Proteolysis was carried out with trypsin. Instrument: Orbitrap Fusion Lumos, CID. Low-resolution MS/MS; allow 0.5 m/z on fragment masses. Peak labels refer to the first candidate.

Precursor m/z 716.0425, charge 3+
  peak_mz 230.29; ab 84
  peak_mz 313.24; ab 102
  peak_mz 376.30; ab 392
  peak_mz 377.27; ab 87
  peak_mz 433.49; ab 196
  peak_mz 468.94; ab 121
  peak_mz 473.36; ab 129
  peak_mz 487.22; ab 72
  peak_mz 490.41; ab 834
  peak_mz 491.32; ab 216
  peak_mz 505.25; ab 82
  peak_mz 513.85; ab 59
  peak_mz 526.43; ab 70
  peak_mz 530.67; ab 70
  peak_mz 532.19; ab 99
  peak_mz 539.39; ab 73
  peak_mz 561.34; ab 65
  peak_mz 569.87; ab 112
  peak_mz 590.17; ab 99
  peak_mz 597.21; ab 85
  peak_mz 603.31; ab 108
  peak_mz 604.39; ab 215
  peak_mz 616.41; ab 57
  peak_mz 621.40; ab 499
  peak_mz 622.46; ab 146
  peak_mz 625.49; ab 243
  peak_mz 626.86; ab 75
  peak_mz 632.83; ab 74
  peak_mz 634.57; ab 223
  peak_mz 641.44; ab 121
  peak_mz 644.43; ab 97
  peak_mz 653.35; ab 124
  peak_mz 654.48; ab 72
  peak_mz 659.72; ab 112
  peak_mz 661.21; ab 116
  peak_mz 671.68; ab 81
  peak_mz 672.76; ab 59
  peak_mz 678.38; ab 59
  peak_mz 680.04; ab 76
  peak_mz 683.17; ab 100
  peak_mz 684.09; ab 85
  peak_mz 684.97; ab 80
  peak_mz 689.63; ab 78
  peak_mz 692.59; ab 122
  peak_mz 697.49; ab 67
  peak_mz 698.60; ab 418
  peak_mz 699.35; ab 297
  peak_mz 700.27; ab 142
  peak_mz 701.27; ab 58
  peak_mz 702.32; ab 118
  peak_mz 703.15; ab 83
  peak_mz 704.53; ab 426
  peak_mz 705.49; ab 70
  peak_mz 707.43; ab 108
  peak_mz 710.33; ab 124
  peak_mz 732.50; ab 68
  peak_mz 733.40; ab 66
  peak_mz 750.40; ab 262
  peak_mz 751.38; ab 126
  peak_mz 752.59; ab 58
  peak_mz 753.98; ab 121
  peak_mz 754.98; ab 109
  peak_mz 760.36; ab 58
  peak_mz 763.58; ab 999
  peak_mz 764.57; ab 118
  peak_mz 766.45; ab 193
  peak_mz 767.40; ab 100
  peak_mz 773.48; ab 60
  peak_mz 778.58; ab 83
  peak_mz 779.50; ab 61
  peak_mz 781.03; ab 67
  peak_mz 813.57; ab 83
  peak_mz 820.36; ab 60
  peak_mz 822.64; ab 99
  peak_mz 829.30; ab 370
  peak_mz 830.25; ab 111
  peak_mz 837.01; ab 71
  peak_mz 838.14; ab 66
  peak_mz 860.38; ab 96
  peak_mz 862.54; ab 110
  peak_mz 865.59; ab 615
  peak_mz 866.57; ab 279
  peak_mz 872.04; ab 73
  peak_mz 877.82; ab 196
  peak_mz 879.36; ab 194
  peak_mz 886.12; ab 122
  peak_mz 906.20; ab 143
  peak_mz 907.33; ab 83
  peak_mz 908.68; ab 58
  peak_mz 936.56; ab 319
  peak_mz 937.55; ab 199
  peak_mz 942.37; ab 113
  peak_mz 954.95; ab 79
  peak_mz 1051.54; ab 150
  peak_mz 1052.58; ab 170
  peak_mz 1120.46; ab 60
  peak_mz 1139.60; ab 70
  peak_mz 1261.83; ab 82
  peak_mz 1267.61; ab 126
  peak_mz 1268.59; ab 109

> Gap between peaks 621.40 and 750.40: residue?
Taking the difference yields 129.00, in agreement with glutamate (E), residue mass 129.04.

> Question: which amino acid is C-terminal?
Lysine, written K.

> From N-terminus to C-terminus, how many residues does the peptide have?
The peptide is 14 residues long.

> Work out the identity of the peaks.
376.30 → y1 +K[TMT6plex]
621.40 → y3 +MN
750.40 → y4 +E
879.36 → y5 +E
641.44 → y9^2
653.35 → b3 +[TMT6plex]-IFY
766.45 → b4 +L
865.59 → b5 +V
936.56 → b6 +A
1051.54 → b7 +D
526.43 → b7^2
569.87 → b8^2 +S
1267.61 → b9 +E
634.57 → b9^2
698.60 → b10^2 +E
763.58 → b11^2 +E
886.12 → b13^2 +MN
604.39 → y3-NH3
539.39 → y7-H2O^2
490.41 → y2 or b2
625.49 → b9-H2O^2 or a3
829.30 → y12^2 or b12^2
710.33 → p-H2O^3
377.27 → y1+i
622.46 → y3+i
751.38 → y4+i
767.40 → b4+i
866.57 → b5+i
937.55 → b6+i
1268.59 → b9+i

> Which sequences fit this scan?
[TMT6plex]-IFYLVADSEEEMNK[TMT6plex] [high]

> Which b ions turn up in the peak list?
b3, b4, b5, b6, b7, b8, b9, b10, b11 and b13.

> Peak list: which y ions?
y1, y3, y4, y5 and y9.